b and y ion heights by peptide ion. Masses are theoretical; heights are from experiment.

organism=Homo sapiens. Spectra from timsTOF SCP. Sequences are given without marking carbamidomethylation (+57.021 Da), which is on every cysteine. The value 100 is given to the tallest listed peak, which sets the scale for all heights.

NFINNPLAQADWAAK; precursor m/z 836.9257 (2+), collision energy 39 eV
<pre>
375.203; 100 b3,
1070.563; 94 y10,
489.246; 54 b4,
860.426; 49 y8,
789.389; 44 y7,
973.510; 41 y9,
1184.606; 32 y11,
475.266; 28 y4,
603.289; 26 b5,
1298.649; 25 y12,
262.119; 23 b2,
661.330; 21 y6,
590.293; 21 y5,
289.187; 21 y3,
1384.664; 13 b12,
813.425; 12 b7,
884.462; 11 b8,
700.341; 11 b6,
1455.702; 9 b13,
218.150; 8 y2,
1012.521; 8 b9,
1083.558; 7 b10,
1411.733; 4 y13,
1198.585; 4 b11
</pre>

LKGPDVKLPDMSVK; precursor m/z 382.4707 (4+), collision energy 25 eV
<pre>
246.181; 100 y2,
464.254; 89 y4,
333.213; 77 y3,
579.281; 75 y5,
610.356; 63 b6,
738.451; 62 b7,
299.208; 59 b3,
426.271; 59 b8^2,
851.535; 52 b8,
676.333; 35 y6,
1285.682; 8 y12
</pre>

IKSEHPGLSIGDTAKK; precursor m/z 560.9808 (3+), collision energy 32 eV
<pre>
720.378; 100 y14^2,
595.320; 47 b5,
543.811; 40 y11^2,
619.341; 33 y6,
784.426; 27 y15^2,
275.208; 26 y2,
732.425; 24 y7,
329.218; 23 b3,
612.341; 22 y12^2,
366.716; 22 y7^2,
749.394; 21 b7,
495.285; 20 y10^2,
346.245; 20 y3,
819.457; 19 y8,
949.510; 18 b9,
531.801; 17 b10^2,
1086.615; 17 y11,
617.825; 17 b12^2,
242.186; 17 b2,
431.743; 17 b8^2,
668.349; 17 b13^2,
676.862; 16 y13^2,
447.293; 16 y4,
458.261; 15 b4,
410.232; 15 y8^2,
310.174; 13 y6^2,
375.201; 13 b7^2,
932.541; 12 y9,
562.320; 12 y5,
560.311; 11 b11^2,
1335.690; 6 b13,
989.563; 6 y10,
475.259; 5 b9^2,
862.478; 4 b8
</pre>

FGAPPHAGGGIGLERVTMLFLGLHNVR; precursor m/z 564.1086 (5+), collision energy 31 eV
<pre>
404.743; 100 y7^2,
525.289; 65 y4,
695.395; 49 y6,
808.479; 49 y7,
388.230; 42 y3
</pre>

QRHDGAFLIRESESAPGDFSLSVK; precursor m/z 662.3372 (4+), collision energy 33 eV
<pre>
849.421; 100 b15^2,
422.226; 75 b3,
475.253; 62 y9^2,
662.325; 51 y13^2,
662.349; 50 b11^2,
333.213; 49 y3,
510.772; 48 y10^2,
983.972; 42 b18^2,
533.329; 37 y5,
770.387; 36 b13^2,
406.694; 35 b7^2,
446.297; 33 y4,
1055.544; 26 y20^2,
537.253; 23 b4,
949.499; 23 y9,
795.425; 21 y7,
852.446; 9 y8
</pre>

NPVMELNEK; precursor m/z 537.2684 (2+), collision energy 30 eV
<pre>
632.325; 100 y5,
763.365; 94 y6,
503.282; 61 y4,
311.171; 56 b3,
390.198; 36 y3,
862.434; 32 y7,
276.155; 19 y2,
442.212; 14 b4,
927.424; 12 b8,
212.103; 12 b2,
571.254; 8 b5,
684.339; 7 b6,
959.487; 4 y8
</pre>

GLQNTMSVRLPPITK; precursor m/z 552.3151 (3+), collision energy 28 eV
<pre>
505.821; 100 y9^2,
668.434; 90 y6,
742.916; 85 y13^2,
299.171; 77 b3,
571.342; 72 y10^2,
678.887; 68 y12^2,
555.350; 67 y5,
621.866; 58 y11^2,
458.297; 30 y4
</pre>

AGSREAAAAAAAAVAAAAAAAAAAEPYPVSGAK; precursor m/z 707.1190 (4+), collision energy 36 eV
<pre>
464.236; 100 b11^2,
428.717; 92 b10^2,
393.199; 60 b9^2,
322.162; 54 b7^2,
499.754; 50 b12^2,
758.394; 47 y17^2,
558.325; 46 y6,
1018.520; 46 y10,
620.326; 44 b15^2,
726.881; 43 b18^2,
474.245; 41 y9^2,
691.363; 41 b17^2,
714.353; 40 b8,
762.400; 38 b19^2,
655.844; 36 b16^2,
785.390; 34 b9,
1089.557; 33 y11,
535.273; 32 b13^2,
584.807; 31 b14^2,
643.316; 31 b7,
927.464; 28 b11,
1160.595; 20 y12,
818.441; 20 y8,
856.427; 20 b10,
1069.538; 19 b13,
947.483; 17 y9,
721.388; 15 y7,
722.875; 14 y16^2,
985.521; 14 y23^2,
1231.632; 12 y13,
409.724; 3 y8^2,
1657.854; 3 y19
</pre>

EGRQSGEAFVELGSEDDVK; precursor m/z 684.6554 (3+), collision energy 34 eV
<pre>
749.331; 100 y7,
815.364; 85 b8,
481.720; 84 b9^2,
962.433; 71 b9,
862.415; 65 y8,
531.254; 58 b10^2,
595.775; 56 b11^2,
496.233; 43 y9^2,
744.327; 40 b7,
692.310; 38 y6,
545.767; 36 y10^2,
408.186; 35 b8^2,
615.284; 35 b6,
991.458; 31 y9,
431.711; 28 y8^2,
961.958; 27 y18^2,
652.318; 26 b12^2,
372.667; 24 b7^2,
1190.544; 23 b11,
476.235; 22 y4,
558.263; 22 b5,
1061.501; 20 b10,
619.301; 20 y11^2,
846.379; 19 b16^2,
933.447; 19 y17^2,
246.181; 18 y2,
471.231; 18 b4,
1090.526; 14 y10,
1237.595; 12 y11,
605.278; 6 y5
</pre>

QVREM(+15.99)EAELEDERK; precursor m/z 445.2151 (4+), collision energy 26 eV
<pre>
676.326; 100 y5,
559.770; 90 y9^2,
303.214; 71 y2,
338.667; 68 y5^2,
395.209; 68 y6^2,
660.313; 63 b5,
274.145; 62 y4^2,
789.356; 58 b6,
432.257; 58 y3,
495.249; 57 y8^2,
495.221; 55 b8^2,
384.235; 54 b3,
547.283; 52 y4,
513.278; 50 b4,
395.182; 42 b6^2,
551.763; 40 b9^2,
789.410; 36 y6,
459.730; 33 y7^2,
860.393; 30 b7,
633.288; 25 y10^2,
918.453; 25 y7,
989.490; 25 y8,
989.436; 24 b8,
816.370; 9 b13^2
</pre>

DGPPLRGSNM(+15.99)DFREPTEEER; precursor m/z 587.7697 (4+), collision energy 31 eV
<pre>
596.783; 100 y9^2,
433.204; 59 y3,
856.863; 58 y14^2,
304.162; 50 y2,
654.297; 44 y10^2,
663.294; 30 y5,
760.347; 27 y6,
889.390; 19 y7,
562.247; 17 y4,
652.290; 14 b12^2
</pre>